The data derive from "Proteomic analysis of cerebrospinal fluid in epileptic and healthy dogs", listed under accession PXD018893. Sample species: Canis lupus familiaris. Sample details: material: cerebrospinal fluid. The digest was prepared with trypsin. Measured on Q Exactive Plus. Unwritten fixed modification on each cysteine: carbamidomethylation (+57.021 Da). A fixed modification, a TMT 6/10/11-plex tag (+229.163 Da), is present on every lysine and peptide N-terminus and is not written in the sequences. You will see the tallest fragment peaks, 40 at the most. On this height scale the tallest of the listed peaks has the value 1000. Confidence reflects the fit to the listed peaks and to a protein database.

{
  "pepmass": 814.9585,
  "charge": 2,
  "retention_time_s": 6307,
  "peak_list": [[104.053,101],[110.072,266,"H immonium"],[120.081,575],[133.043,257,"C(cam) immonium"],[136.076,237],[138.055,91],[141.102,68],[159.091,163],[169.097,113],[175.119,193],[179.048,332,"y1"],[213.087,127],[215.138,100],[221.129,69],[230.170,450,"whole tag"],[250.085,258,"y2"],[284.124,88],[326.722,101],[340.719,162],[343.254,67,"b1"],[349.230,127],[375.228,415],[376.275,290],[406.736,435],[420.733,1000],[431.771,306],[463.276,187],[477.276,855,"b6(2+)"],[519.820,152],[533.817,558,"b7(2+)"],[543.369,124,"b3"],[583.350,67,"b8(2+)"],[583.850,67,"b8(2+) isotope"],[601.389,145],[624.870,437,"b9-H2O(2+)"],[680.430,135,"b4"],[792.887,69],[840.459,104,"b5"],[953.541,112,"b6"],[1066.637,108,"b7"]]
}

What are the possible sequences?
* LLSHCLLVTLAC - very strong

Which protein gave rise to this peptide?
Hemoglobin subunit alpha (HBA, P60529), residues 100 to 111; number of other genes with the same peptide: 7.

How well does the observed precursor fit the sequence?
+2.0 ppm, based on a calculated m/z of 814.9569.

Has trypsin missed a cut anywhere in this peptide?
No.

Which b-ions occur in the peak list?
b1, b3, b4, b5, b6, b7 and b8.